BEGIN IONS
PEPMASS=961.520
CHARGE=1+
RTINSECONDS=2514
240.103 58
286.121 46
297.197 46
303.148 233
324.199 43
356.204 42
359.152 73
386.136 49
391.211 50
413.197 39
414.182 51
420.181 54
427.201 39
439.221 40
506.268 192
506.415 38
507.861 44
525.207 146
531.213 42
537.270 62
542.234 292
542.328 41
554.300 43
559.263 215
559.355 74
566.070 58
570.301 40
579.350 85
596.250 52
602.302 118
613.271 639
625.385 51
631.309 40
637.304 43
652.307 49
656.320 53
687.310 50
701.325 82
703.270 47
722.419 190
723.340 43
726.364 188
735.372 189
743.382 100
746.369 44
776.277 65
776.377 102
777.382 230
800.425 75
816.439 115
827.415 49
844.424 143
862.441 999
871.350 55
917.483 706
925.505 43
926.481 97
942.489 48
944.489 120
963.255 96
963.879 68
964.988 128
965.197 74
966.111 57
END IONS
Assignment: (-17.03)-QQYRALTV 99%
Calculated monoisotopic mass: 960.5029 Da
Bond coverage: 5 of 7
Observed mass: 960.513 Da
Peaks accounted for: 391.21 -> YRA internal; 542.23 -> b4-NH3; 542.33 -> y5-NH3; 559.26 -> b4; 559.36 -> y5; 613.27 -> b5-NH3; 722.42 -> y6; 726.36 -> b6-NH3; 743.38 -> b6; 816.44 -> a7; 844.42 -> b7; 944.49 -> parent-NH3

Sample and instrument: The sample analysed here came from Homo sapiens. Experimental condition: material: pancreatic islets; clinical group: non-diabetic donor; treatment: none (untreated); extract: HLA class I-bound peptides (W6/32 immunoprecipitation). Undigested sample; no protease applied. Instrument of acquisition: timsTOF SCP.